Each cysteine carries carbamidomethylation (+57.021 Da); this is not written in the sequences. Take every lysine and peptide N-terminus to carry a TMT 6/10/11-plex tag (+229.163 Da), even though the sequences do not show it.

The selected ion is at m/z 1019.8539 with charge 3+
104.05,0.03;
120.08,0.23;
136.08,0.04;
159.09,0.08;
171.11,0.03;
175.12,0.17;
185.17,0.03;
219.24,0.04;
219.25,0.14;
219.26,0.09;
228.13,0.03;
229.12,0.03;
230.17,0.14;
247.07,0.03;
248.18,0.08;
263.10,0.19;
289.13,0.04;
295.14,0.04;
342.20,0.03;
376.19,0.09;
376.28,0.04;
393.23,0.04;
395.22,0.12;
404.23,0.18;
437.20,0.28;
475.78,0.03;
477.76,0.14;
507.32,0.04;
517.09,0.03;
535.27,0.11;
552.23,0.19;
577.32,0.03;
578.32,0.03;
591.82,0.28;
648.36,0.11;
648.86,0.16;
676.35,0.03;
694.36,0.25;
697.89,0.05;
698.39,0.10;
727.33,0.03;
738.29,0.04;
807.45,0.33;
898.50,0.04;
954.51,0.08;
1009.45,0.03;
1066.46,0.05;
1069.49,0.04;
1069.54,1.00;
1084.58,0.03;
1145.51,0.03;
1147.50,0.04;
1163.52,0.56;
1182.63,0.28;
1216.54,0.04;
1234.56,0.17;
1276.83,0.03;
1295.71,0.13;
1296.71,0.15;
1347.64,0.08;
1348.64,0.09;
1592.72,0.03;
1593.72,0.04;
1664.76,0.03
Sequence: YAETLFDILVAGGMLAPGGTLADDMMR
Probability correct: 0.99
Molecular formula: C132[13C]4H218N31[15N]O41S3
Share of listed intensity explained: 70%
Precursor neutral mass: 3056.540 Da
Matched peaks:
- 175.12: y1 +R
- 437.20: y3 +MM
- 552.23: y4 +D
- 738.29: y6 +AD
- 1009.45: y9 +GTL
- 1066.46: y10 +G
- 1163.52: y11 +P
- 1234.56: y12 +A
- 1347.64: y13 +L
- 1592.72: y16 +GGM
- 393.23: b1 +Y
- 694.36: b4 +AET
- 807.45: b5 +L
- 954.51: b6 +F
- 1069.54: b7 +D
- 1182.63: b8 +I
- 1295.71: b9 +L
- 289.13: y2-NH3
- 1145.51: y11-H2O
- 1216.54: y12-H2O
- 676.35: b4-H2O
- 171.11: internal VA
- 228.13: internal VAG
- 229.12: internal DI
- 247.07: internal DM
- 263.10: internal FD
- 342.20: internal DIL
- 376.19: internal LFD
- 104.05: M immonium
- 120.08: F immonium
- 136.08: Y immonium
- 230.17: intact tag
- 1296.71: b9 13C
- 1348.64: y13 13C
- 1593.72: y16 13C

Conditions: Species: Homo sapiens. Enzymatic digestion was performed using trypsin. The fragments were produced by HCD.